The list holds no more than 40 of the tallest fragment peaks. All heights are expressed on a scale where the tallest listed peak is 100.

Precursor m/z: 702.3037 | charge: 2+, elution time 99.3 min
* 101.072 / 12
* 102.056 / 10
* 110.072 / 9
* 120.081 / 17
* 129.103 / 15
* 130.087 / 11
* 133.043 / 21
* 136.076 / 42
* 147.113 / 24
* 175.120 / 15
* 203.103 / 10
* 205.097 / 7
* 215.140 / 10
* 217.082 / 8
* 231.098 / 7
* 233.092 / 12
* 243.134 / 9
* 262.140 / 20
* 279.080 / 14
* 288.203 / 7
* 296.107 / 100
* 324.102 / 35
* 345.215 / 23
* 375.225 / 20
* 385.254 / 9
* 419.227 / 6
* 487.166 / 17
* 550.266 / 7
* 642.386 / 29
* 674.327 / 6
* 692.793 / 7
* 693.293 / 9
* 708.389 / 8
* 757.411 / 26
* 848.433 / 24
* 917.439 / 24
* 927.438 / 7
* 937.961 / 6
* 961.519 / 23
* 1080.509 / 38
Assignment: C(cam)YYC(cam)N(deam)GPILDK
Confidence: 99%
Mods: carbamidomethylation on C1, carbamidomethylation on C4 and deamidation on N5 | Chemical formula: C61H90N14O20S2 | Error: +2.2 ppm | Explained intensity: 61% | Bond coverage: 7 of 10 | From protein: Paxillin (PXN, P49023) | Position in protein: 417-427 | Taxon: Homo sapiens | Observed mass: 1402.593 Da
Labelled peaks:
* 101.072 / 12 ?
* 102.056 / 10 ?
* 110.072 / 9 ?
* 120.081 / 17 ?
* 129.103 / 15 y1-H2O
* 130.087 / 11 y1-NH3
* 133.043 / 21 a1
* 136.076 / 42 imm Y
* 147.113 / 24 y1
* 175.120 / 15 ?
* 203.103 / 10 ?
* 205.097 / 7 ?
* 215.140 / 10 ?
* 217.082 / 8 ?
* 231.098 / 7 ?
* 233.092 / 12 ?
* 243.134 / 9 ?
* 262.140 / 20 y2
* 279.080 / 14 ?
* 288.203 / 7 ?
* 296.107 / 100 a2
* 324.102 / 35 b2
* 345.215 / 23 ?
* 375.225 / 20 y3
* 385.254 / 9 ?
* 419.227 / 6 ?
* 487.166 / 17 b3
* 550.266 / 7 ?
* 642.386 / 29 y6
* 674.327 / 6 ?
* 692.793 / 7 ?
* 693.293 / 9 prec-H2O^2
* 708.389 / 8 ?
* 757.411 / 26 y7
* 848.433 / 24 ?
* 917.439 / 24 y8
* 927.438 / 7 ?
* 937.961 / 6 ?
* 961.519 / 23 ?
* 1080.509 / 38 y9

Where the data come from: The sample material stems from Homo sapiens. Recorded for this sample: material: colorectal tissue, microdissected cells (FFPE); clinical group: adenoma. For digestion, trypsin was used. How were the ions fragmented? By HCD.